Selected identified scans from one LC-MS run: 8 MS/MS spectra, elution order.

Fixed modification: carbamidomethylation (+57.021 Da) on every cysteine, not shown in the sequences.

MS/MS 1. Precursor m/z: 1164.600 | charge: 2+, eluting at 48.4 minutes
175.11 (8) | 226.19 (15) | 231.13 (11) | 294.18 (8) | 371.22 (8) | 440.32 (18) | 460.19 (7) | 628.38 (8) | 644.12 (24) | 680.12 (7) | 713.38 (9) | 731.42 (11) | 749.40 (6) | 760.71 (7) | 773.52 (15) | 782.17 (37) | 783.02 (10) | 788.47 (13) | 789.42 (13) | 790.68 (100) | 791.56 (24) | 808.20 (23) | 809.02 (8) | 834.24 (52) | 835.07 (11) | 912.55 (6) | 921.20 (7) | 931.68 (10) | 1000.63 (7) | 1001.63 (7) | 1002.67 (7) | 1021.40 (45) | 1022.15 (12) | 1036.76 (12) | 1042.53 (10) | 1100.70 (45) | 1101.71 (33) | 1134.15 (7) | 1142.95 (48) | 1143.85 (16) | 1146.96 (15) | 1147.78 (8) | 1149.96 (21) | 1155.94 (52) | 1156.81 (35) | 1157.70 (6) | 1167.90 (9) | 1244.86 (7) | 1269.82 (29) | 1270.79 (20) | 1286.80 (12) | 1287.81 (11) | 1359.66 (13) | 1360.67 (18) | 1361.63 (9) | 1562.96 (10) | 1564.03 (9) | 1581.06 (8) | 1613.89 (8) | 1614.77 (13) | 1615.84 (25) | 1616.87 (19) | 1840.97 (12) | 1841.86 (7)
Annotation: y1 = 175.11 | y4 = 440.32 | y12(2+) or b7-18 = 644.12 | b8-18 = 731.42 | b8 = 749.40 | y7-17 = 773.52 | y15(2+) or y7 = 790.68 | y16(2+) = 834.24 | y20(2+) = 1021.40 | b11 = 1042.53 | prec-18(2+) = 1155.94 | y12-17 = 1269.82 | y12-17 13C = 1270.79 | y12 = 1286.80 | y12 13C = 1287.81 | y15-17 = 1562.96 | y15-17 13C = 1564.03
Likeliest peptide: SAEGTSESPPVPQLGTPPRPAPR - 90%
Modifications: none
Share of listed intensity explained: 39%
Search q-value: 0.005

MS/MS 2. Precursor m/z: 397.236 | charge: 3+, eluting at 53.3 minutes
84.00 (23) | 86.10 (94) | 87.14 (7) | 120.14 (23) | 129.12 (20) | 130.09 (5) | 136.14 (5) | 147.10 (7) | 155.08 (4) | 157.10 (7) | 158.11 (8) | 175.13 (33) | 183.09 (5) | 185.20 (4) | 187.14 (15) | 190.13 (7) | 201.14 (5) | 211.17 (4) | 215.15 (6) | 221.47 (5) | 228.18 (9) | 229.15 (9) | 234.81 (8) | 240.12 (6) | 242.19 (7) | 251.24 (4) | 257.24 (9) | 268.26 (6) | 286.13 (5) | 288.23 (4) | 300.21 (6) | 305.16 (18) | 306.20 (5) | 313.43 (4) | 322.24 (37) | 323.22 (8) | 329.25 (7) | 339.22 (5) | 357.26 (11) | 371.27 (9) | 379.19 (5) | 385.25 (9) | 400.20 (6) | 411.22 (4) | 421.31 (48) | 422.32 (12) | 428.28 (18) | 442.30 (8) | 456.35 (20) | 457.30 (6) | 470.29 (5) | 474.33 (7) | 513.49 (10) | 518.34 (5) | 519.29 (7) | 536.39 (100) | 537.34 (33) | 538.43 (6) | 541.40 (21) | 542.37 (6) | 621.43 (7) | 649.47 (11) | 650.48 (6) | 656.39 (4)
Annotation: L/I immonium = 86.10 | F immonium = 120.14 | y1-17 = 158.11 | y1 = 175.13 | b2 = 242.19 | y2-17 = 305.16 | y2 = 322.24 | b3 = 371.27 | b7(2+) = 385.25 | y3 = 421.31 | y3 13C = 422.32 | b4 = 470.29 | y4-18 = 518.34 | y4-17 = 519.29 | y4 = 536.39 | y4 13C = 537.34 | b5 = 541.40 | b5 13C = 542.37 | y5 = 649.47 | y5 13C = 650.48
Likeliest peptide: IKEVAIDVFR - 99%
Modifications: none
Share of listed intensity explained: 59%
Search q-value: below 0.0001

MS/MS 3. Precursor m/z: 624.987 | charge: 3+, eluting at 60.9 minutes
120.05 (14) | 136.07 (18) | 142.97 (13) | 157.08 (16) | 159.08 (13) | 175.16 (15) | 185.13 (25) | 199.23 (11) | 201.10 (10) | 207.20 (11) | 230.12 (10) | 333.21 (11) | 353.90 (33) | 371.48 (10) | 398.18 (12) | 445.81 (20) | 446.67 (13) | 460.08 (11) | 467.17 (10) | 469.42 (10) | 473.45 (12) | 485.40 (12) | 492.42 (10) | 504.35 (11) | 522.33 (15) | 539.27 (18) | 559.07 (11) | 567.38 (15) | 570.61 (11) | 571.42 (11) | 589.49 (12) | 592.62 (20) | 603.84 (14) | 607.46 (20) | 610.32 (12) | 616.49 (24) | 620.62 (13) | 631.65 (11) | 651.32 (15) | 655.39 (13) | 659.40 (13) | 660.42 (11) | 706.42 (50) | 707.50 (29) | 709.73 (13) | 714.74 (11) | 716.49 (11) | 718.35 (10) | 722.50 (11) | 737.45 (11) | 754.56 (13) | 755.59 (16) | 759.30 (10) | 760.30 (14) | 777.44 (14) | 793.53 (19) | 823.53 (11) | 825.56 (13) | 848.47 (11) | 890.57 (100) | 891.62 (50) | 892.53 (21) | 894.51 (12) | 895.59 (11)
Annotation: F immonium = 120.05 | y1 = 175.16 | b3 = 230.12 | y6(2+) = 353.90 | b5 = 398.18 | b12(2+) = 492.42 | y4-18 = 504.35 | y4 = 522.33 | b8-18 = 651.32 | y6 = 706.42 | y6 13C = 707.50 | y7 or b18(2+) = 793.53 | y8 = 890.57 | y8 13C = 891.62 | b11-18 = 894.51
Likeliest peptide: AASPASPSVGSAPSPSFSLR - 99%
Modifications: none
Share of listed intensity explained: 38%
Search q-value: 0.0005

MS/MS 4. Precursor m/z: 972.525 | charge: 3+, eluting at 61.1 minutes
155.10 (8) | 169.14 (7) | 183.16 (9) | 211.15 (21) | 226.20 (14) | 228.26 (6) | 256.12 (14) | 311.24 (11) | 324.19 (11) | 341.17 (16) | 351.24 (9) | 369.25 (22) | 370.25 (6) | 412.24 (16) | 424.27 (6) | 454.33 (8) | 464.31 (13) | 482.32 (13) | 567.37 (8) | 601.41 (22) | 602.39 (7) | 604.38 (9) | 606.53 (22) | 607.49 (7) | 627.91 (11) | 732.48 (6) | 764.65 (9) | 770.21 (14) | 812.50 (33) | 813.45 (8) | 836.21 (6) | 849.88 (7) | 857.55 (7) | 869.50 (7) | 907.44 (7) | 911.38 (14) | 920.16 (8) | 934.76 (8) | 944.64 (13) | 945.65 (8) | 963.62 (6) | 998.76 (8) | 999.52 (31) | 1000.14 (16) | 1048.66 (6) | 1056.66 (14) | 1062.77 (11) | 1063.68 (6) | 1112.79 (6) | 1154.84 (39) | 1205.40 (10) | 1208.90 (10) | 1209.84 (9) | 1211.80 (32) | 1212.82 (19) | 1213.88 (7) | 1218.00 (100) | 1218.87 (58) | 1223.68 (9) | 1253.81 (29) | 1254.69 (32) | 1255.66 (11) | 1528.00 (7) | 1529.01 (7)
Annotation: a3 = 228.26 | b3 = 256.12 | b4-18 = 351.24 | b4 = 369.25 | b4 13C = 370.25 | a5 = 454.33 | b5-18 = 464.31 | b5 = 482.32 | y7 = 601.41 | y7 13C = 602.39 | y21(3+) = 604.38 | y14(2+) = 606.53 | y18(2+) = 764.65 | y30(3+) = 812.50 | y31(3+) = 849.88 | y33(3+) = 920.16 | y22(2+) = 934.76 | y11 = 944.64 | y11 13C = 945.65 | y24(2+) = 998.76 | b13 = 1048.66 | y26(2+) = 1062.77 | y30-18(2+) = 1208.90 | y14 = 1211.80 | y14 13C = 1212.82 | y30(2+) = 1218.00 | y18 = 1528.00 | y18 13C = 1529.01
Likeliest peptide: SAPLLPGGVGAGAGPSVSASAPAVSGAKPASGAAK - 90%
Modifications: none
Share of listed intensity explained: 47%
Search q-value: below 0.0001

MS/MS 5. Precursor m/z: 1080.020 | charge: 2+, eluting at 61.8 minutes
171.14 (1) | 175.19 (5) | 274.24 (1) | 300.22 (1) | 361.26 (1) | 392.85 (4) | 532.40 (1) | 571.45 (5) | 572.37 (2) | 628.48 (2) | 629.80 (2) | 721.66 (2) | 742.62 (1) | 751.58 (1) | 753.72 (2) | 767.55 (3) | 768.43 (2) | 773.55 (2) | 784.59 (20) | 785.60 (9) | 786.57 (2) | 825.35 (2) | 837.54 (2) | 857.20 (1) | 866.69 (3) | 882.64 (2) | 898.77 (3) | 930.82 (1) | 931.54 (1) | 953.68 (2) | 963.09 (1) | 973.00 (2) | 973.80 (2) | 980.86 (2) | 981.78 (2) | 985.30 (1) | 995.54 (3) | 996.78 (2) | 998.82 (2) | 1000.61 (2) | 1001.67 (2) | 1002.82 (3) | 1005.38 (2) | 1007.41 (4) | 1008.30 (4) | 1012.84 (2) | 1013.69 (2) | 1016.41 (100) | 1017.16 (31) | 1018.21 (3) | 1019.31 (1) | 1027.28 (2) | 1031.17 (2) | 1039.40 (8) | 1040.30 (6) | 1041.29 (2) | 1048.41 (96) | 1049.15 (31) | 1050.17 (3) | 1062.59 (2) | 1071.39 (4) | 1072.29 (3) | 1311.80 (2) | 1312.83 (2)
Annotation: y1 = 175.19 | y5 = 571.45 | y5 13C = 572.37 | y7-17 = 767.55 | y7-17 13C = 768.43 | y7 = 784.59 | y7 13C = 785.60 | y8-17 = 882.64 | y9 = 1012.84
Likeliest peptide: AVEM(+15.99)FNEYM(+15.99)LDGRPISVR - 90%
Modifications: oxidation on M4 and oxidation on M9
Share of listed intensity explained: 12%
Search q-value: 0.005

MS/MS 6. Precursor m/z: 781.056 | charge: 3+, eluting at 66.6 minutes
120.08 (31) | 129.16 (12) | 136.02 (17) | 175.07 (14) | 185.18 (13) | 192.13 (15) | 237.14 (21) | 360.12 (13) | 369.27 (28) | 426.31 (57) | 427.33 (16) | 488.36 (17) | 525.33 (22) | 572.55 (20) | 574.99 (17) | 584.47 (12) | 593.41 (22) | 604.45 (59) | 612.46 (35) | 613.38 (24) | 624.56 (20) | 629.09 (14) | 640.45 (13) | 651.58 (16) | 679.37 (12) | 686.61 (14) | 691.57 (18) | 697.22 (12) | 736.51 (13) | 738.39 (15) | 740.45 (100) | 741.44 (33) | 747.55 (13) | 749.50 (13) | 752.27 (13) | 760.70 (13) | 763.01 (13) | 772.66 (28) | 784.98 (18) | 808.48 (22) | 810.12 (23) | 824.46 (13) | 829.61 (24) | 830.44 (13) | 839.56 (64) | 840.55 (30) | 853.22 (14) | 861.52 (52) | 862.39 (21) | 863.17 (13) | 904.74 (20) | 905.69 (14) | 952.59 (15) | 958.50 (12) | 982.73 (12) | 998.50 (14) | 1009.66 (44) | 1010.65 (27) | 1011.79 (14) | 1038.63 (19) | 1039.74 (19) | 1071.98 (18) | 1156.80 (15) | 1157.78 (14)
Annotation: F immonium = 120.08 | y1 = 175.07 | y3(2+) = 185.18 | a2 = 237.14 | y3 = 369.27 | y4 = 426.31 | y4 13C = 427.33 | y5 = 525.33 | b10-18(2+) = 584.47 | b5 = 593.41 | y6 = 612.46 | y7 = 740.45 | y7 13C = 741.44 | y8 = 839.56 | y8 13C = 840.55 | y9 = 952.59 | b17(2+) = 958.50 | y18(2+) = 982.73 | y10 = 1009.66 | y10 13C = 1010.65 | b9 = 1038.63 | y11 = 1156.80 | y11 13C = 1157.78
Likeliest peptide: YTLSKDDTNM(+15.99)FGLVQSVGPPR - 99%
Modifications: oxidation on M10
Share of listed intensity explained: 47%
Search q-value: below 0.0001

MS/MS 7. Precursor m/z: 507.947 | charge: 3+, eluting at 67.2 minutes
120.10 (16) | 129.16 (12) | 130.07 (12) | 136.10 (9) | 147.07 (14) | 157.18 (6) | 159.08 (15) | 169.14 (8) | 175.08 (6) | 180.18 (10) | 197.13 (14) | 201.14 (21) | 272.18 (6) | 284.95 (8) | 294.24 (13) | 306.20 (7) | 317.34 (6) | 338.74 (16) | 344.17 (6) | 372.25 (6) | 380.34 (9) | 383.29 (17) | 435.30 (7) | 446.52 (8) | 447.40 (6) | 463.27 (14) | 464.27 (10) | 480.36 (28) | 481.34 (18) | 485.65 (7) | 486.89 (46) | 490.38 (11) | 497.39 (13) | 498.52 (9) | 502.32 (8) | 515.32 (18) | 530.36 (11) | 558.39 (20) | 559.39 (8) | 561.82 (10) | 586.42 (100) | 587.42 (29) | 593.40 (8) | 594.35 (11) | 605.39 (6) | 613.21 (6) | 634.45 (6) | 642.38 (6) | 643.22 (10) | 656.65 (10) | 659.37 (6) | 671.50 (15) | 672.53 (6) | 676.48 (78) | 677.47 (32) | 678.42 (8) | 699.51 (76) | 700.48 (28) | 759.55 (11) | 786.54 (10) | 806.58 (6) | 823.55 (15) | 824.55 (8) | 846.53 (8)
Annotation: F immonium = 120.10 | a1 or y1-18 = 129.16 | y1 = 147.07 | W immonium = 159.08 | y2 = 294.24 | y5(2+) = 338.74 | y3-17 or b9-18(2+) = 463.27 | y3 = 480.36 | b5-18 = 497.39 | b5 = 515.32 | b6 = 586.42 | b6 13C = 587.42 | y5-17 = 659.37 | y5 = 676.48 | y5 13C = 677.47 | b7 = 699.51 | b7 13C = 700.48 | y6 = 823.55 | y6 13C = 824.55 | b8 = 846.53
Likeliest peptide: RALSSALM(+15.99)PVWFK - 99%
Modifications: oxidation on M8
Share of listed intensity explained: 55%
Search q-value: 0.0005

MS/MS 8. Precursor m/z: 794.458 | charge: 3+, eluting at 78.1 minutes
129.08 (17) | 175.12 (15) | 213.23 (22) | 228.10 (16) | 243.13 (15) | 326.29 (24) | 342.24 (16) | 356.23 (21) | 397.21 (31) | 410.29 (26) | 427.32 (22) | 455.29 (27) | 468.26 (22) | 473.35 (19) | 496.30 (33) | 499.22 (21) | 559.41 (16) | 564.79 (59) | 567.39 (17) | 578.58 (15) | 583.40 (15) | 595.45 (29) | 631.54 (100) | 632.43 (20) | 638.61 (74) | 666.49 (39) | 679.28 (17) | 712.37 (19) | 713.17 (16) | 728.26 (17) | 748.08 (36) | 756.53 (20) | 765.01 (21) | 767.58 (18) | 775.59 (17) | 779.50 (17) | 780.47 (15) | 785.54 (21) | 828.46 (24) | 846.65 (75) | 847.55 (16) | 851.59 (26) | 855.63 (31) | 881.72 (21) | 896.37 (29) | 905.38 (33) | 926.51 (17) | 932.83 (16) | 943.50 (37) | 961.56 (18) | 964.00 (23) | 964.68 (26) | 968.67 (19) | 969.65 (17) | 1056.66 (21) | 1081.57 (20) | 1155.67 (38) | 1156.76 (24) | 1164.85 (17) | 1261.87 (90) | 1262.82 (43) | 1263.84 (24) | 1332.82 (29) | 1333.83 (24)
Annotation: b2 = 129.08 | y1 = 175.12 | b4 = 356.23 | a5 = 427.32 | b5 = 455.29 | y12(2+) = 631.54 | y7-17 = 767.58 | b9 = 851.59 | y8 = 881.72 | y19(2+) = 964.00 | y9 = 968.67 | y23(2+) = 1155.67 | y11 = 1164.85 | y12 = 1261.87 | y12 13C = 1262.82 | y13 = 1332.82 | y13 13C = 1333.83
Likeliest peptide: AGLNVPEVAVVAPPVSPVPAKVDR - 99%
Modifications: none
Share of listed intensity explained: 32%
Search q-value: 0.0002

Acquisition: Taxonomy: Toxoplasma gondii. Proteolytic enzyme: trypsin. The instrument was Orbitrap Eclipse. Fragment tolerance: 0.5 m/z.